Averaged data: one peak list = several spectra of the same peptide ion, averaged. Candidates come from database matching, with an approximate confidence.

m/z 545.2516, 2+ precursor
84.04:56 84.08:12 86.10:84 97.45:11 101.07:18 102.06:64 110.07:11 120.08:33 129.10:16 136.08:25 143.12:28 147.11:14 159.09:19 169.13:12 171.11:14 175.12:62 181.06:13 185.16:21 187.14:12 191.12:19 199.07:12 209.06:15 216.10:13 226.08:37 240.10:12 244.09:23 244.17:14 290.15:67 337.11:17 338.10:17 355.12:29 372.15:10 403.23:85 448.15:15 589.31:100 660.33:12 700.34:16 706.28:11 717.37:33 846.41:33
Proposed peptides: {"ENEQWLDR": 0.99}
PTMs: none | Matched intensity: 67% | Species: Escherichia coli | Order taken from the database: E1-N2
Fragment ions: immonium E-18 at 84.04; immonium L/I at 86.10; immonium Q at 101.07; a1 at 102.06; immonium W at 159.09; y1 at 175.12; a2 at 216.10; b2-18 at 226.08; b2 at 244.09; y2 at 290.15; b3-18 at 355.12; internal NEQ at 372.15; y3 at 403.23; y4 at 589.31; y5-17 at 700.34; y5 at 717.37; y6 at 846.41

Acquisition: The specimen is from Escherichia coli. Fragment ions were generated by HCD.